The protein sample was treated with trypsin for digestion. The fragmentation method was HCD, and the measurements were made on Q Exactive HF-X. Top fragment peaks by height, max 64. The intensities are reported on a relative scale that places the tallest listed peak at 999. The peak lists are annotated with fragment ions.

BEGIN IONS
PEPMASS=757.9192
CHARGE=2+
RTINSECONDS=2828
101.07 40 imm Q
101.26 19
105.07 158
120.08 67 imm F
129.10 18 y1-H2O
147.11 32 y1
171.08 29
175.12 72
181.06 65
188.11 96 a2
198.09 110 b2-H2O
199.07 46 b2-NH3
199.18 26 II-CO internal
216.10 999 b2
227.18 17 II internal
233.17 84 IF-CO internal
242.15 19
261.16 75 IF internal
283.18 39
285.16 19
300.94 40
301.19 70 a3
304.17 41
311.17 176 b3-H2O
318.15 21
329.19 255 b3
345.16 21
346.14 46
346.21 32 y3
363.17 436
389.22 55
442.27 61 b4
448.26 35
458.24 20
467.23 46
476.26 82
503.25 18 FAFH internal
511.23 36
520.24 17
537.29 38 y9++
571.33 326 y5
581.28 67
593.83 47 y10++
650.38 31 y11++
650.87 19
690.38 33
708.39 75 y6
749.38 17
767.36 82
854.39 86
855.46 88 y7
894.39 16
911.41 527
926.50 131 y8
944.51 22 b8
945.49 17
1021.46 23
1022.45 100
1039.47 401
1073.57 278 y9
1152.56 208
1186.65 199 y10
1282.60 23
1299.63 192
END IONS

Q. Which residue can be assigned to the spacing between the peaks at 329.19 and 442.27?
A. Subtraction gives 113.08, which matches the residue mass of leucine or isoleucine (L/I) (113.08).

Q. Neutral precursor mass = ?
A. Applying (m/z − 1.00728) × 2 yields 1513.824 Da.

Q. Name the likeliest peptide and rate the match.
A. NTIIFAFHPQAQK
Assignment confidence: almost certain, 99%
Probable co-eluting peptide: SQFLQGSWNYER (2+, m/z 757.87): y1 at 175.12, y2 at 304.17, b3 at 363.17, y3 at 467.23, b4 at 476.26, y4 at 581.28, y5 at 767.36, y6 at 854.39, y7 at 911.41, y8 at 1039.47, y9 at 1152.56, y10 at 1299.63